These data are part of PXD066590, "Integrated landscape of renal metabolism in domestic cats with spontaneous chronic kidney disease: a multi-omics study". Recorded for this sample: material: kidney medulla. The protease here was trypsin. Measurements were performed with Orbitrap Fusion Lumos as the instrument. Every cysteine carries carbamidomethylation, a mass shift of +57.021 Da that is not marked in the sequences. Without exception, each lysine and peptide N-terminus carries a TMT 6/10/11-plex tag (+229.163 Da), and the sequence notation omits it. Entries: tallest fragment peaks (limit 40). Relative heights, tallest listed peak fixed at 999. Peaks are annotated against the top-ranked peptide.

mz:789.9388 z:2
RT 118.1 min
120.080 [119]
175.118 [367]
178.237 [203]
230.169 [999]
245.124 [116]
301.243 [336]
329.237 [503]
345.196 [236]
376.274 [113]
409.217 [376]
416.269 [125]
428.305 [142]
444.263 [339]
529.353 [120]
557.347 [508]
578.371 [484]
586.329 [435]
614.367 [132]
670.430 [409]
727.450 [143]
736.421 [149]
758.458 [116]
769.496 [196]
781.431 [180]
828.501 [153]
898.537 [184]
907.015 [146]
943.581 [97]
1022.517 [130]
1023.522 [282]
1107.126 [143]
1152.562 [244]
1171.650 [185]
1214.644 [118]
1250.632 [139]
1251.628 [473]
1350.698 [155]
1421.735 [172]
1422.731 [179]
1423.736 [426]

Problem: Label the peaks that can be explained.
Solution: 120.080 (Imm-F), 175.118 (y1), 230.169 (cleaved tag), 245.124 (y2-17), 301.243 (a1), 329.237 (b1), 409.217 (y3), 428.305 (b2), 529.353 (a3), 557.347 (b3), 614.367 (b4), 727.450 (b5), 828.501 (b6), 1022.517 (y9), 1250.632 (y11)

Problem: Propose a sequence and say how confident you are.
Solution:
- VVEGLTINDFSR (99%)

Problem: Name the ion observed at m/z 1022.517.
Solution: At m/z 1022.517 the ion is y9, which denotes the last 9 residues (GLTINDFSR), charge 1+.

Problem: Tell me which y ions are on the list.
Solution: y1, y3, y9 and y11.

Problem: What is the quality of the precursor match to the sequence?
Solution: The calculated m/z is 789.9381, so the error is +0.9 ppm.